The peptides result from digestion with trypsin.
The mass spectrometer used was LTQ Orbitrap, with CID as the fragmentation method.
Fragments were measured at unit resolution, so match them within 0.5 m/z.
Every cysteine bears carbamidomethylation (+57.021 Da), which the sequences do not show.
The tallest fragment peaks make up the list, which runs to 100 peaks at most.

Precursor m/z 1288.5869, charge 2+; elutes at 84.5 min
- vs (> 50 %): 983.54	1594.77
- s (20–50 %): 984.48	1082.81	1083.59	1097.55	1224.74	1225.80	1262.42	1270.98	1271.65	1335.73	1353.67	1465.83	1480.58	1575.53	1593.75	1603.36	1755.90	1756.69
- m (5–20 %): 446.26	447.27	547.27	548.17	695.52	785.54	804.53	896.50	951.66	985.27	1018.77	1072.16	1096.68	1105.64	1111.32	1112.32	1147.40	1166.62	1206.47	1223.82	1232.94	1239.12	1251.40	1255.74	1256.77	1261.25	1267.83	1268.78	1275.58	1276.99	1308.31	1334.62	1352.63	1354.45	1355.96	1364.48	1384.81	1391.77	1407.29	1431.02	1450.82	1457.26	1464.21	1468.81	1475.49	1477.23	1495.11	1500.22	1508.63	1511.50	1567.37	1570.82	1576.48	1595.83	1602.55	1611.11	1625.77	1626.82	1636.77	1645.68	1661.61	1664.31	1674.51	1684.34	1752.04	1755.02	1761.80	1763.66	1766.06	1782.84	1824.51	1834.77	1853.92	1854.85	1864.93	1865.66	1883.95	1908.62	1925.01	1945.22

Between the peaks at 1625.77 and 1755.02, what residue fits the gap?
Between the peaks lies a gap of 129.25, matching glutamate (E), for which the residue mass is 129.04.

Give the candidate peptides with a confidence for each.
DACFASAVECLQQISTTFTPSDK (99%)

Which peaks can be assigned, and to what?
mz,ion
446.26,y4
896.50,y8
983.54,y9 +S
1096.68,y10 +I
1224.74,y11 +Q
1465.83,y13 +LQ
1625.77,y14 +C
1755.02,y15 +E
1853.92,y16 +V
1925.01,y17 +A
951.66,b9
1111.32,b10 +C
1480.58,b13 +LQQ
1593.75,b14 +I
1206.47,b11-H2O
1864.93,b17-H2O
1083.59,a10
547.27,y5 or b5-H2O
804.53,b8-H2O or y14-H2O++
1335.73,y12-NH3 or b12-NH3
1352.63,b12 or y12
984.48,y9 M+1
1225.80,y11 M+1
1626.82,y14 M+1

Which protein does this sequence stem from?
Alsin (Als2, Q920R0), residues 1543 to 1565.